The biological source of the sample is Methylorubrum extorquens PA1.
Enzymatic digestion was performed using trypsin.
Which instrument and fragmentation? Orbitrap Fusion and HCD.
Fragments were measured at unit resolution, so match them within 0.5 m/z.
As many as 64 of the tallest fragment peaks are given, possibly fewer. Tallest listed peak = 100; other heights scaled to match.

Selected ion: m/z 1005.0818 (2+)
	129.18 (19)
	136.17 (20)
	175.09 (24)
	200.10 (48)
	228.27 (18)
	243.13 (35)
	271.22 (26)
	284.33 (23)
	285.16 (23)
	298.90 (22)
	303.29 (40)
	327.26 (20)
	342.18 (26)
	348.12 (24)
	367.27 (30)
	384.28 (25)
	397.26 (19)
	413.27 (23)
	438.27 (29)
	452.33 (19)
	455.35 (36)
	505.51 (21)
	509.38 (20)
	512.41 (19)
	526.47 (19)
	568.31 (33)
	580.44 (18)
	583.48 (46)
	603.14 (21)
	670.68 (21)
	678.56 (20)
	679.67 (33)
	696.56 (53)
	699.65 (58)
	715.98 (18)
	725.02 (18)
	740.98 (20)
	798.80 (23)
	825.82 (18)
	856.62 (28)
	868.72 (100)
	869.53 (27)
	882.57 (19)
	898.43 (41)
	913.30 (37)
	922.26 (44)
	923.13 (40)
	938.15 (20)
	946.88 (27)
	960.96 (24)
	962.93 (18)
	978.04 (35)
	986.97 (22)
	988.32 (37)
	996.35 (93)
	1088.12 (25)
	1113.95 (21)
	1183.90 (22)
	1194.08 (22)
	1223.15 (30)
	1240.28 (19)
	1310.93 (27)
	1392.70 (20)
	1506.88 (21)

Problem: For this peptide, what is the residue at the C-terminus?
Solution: Lysine, written K.

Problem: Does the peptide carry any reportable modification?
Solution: No reportable modification.

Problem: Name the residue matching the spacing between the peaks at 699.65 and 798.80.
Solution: The spacing comes out at 99.15. That corresponds to valine (V), residue mass 99.07.

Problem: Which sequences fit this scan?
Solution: ALLGPAGAAGRFEVPVSIGVK
Certainty: 99%

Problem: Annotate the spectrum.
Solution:
ion	m/z
y3	303.29
y7	699.65
y8	798.80
y18²⁺	856.62
y19²⁺	913.30
b5	452.33
b7	580.44
b14	1310.93
b16	1506.88
y1-H2O	129.18
y2-H2O	228.27
b6-H2O	505.51
a4	327.26
prec-H2O²⁺	996.35

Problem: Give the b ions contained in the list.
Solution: b5, b7, b14 and b16.

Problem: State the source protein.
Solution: Uncharacterized protein (TK0001_5750, A0A2N9AYB1), residues 110 to 130.

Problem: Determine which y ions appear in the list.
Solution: y3, y7, y8, y18 and y19.